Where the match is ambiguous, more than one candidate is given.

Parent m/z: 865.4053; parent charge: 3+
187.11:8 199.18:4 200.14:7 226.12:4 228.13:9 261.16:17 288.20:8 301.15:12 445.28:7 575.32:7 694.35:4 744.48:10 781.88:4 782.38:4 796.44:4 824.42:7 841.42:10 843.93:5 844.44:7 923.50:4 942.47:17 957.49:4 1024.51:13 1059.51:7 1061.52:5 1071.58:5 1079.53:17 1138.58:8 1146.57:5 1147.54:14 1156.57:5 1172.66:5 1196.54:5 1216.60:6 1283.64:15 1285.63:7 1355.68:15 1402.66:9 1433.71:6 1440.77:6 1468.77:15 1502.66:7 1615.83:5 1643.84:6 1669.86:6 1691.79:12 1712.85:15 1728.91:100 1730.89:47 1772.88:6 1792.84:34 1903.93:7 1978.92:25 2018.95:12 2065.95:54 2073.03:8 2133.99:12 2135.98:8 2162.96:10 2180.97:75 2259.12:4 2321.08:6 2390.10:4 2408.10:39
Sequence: SVNLDSWTEEQMASIQSWGNRR (confidence 90%)
Theoretical neutral mass: 2593.1979 Da | Intensity explained: 36% | Organism: Nematostella vectensis | Observed mass: 2593.194 Da | Order not fixed by the main ion series: S1-V2, Q11-R22
Peak labels:
187.11,b2
301.15,b3
781.88,y13^2+
1147.54,y19^2+
1433.71,y12
1691.79,y14
1792.84,y15
1978.92,y16
2065.95,y17
2162.96,y18-18
2180.97,y18
2390.10,y20-18
2408.10,y20

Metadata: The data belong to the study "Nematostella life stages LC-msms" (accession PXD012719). Source organism: Nematostella vectensis. Eggs dejellied with cysteine; lysis in 8 M urea/ammonium bicarbonate, DTT/iodoacetamide, trypsin digestion, C18 StageTip desalting; nanoUHPLC 180-min gradient on 50 cm PepMap C18, Q Exactive Plus, data-dependent top-15 HCD. The protease here was trypsin. Where isotope peaks gave a fragment's charge, it was converted to its singly charged m/z.